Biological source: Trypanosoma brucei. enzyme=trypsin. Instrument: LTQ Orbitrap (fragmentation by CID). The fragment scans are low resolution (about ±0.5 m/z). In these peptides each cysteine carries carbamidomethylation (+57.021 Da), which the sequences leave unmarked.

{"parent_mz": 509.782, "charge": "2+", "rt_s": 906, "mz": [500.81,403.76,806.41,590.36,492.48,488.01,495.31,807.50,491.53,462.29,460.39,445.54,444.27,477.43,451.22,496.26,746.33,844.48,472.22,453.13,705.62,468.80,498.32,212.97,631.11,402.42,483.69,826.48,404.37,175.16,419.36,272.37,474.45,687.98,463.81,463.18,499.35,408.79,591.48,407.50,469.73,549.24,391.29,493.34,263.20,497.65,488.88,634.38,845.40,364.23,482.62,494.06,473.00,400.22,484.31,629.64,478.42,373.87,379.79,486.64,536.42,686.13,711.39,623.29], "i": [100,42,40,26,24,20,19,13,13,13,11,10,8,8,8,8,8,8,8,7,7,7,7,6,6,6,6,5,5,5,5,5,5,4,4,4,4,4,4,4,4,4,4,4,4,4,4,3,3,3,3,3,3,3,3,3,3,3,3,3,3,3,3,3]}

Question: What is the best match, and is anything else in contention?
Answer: VLTDKATDR
Match confidence: high, 99%
Alternative assignments: n/a

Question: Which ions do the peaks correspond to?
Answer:
- 175.16: y1
- 391.29: y3
- 462.29: y4
- 590.36: y5
- 806.41: y7
- 403.76: y7^2
- 460.39: y8^2
- 844.48: b8
- 444.27: y4-18
- 711.39: b7-18
- 826.48: b8-18
- 500.81: parent-18^2
- 463.18: y4 M+1
- 591.48: y5 M+1
- 807.50: y7 M+1
- 845.40: b8 M+1

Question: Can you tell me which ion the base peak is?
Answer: Peak at m/z 500.81, assigned parent-18^2: the whole peptide after loss of water.